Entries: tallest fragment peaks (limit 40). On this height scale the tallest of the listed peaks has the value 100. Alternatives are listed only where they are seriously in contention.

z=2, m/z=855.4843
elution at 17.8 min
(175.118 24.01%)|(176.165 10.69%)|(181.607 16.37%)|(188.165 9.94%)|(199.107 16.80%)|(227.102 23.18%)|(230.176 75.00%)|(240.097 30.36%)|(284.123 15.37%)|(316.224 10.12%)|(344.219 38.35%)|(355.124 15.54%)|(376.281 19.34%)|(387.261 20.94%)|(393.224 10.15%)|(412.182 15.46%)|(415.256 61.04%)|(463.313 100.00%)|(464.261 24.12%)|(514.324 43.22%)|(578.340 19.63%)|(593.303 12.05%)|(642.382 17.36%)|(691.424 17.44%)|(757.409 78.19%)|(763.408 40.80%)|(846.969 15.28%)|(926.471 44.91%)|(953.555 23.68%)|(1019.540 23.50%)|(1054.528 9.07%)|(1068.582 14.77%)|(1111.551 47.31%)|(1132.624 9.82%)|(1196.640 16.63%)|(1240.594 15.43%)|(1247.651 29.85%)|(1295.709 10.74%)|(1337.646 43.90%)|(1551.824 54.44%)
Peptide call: [TMT6plex]-NAVQDVYLDSK[TMT6plex], 0.99
Modified residues: a TMT 6/10/11-plex tag on the N-terminus and a TMT 6/10/11-plex tag on K11 | Elemental formula: C70[13C]8H126N16[15N]2O24 | Matched intensity: 51% | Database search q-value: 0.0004 | From protein: Fructose-bisphosphate aldolase class 1 (fbaB, P0A991) | Residues: 336-346 | Species: Escherichia coli | Residues whose order the peaks leave open: V6-Y7
Matched peaks: 316.224 (a1), 344.219 (b1), 376.281 (y1), 387.261 (a2), 415.256 (b2), 463.313 (y2), 514.324 (b3), 578.340 (y3), 642.382 (b4), 691.424 (y4), 757.409 (b5), 846.969 (prec-NH3²⁺), 953.555 (y6), 1019.540 (b7), 1068.582 (y7), 1132.624 (b8), 1196.640 (y8), 1247.651 (b9), 1295.709 (y9)

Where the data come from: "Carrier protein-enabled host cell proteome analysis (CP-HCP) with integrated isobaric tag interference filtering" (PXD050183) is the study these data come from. The biological source of the sample is Escherichia coli. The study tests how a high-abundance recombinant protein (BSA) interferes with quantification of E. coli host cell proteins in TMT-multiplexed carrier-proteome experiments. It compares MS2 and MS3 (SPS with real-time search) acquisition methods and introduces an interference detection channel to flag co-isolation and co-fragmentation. Conditions of this sample: strain: DH5-alpha; material: cell lysate digest; medium: LB broth. Protein cleavage by trypsin. Instrument and fragmentation method: Orbitrap Fusion, HCD.